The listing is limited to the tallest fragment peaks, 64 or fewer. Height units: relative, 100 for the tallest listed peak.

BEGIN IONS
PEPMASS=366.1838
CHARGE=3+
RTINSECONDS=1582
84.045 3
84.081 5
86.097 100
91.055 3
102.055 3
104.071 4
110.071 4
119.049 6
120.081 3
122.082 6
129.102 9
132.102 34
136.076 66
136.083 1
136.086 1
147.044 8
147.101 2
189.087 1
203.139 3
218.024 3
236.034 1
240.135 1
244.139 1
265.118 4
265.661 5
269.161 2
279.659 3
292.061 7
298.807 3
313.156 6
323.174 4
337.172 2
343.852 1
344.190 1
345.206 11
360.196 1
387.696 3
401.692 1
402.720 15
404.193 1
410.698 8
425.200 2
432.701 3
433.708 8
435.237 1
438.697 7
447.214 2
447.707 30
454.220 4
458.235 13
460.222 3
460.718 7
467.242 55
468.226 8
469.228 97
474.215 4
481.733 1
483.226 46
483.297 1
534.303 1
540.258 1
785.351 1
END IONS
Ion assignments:
y1 132.102
y2 203.139
y6 2+ 345.206
y7 2+ 402.720
y8 2+ 467.242
b6 2+ 404.193
b7 2+ 447.707
b8 2+ 483.226
y8-H2O 2+ 458.235
b7-H2O 2+ 438.697
a2 265.118
int(RS) 244.139
immonium E-H2O 84.045
immonium L/I 86.097
immonium E 102.055
immonium Y 136.076
Best candidate: YEDRRSSAL
Estimated probability: 0.99
Theoretical neutral mass: 1095.5309 Da | Error: -1.2 ppm | Cleavages seen: 6 of 8 | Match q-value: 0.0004 | Organism: Homo sapiens | Measured neutral mass: 1095.530 Da

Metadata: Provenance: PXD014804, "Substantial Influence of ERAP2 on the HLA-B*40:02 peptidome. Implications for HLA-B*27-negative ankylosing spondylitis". Organism(s): Homo sapiens. Recorded for this sample: strain: HMy2.C1R transfected with HLA-B*40:02; material: B lymphoblastoid cells; extract: HLA class I-bound peptides (W6/32 immunoaffinity, acid elution). Enzyme: none (no digestion step). For these measurements the instrument was Q Exactive and fragmentation was done by HCD.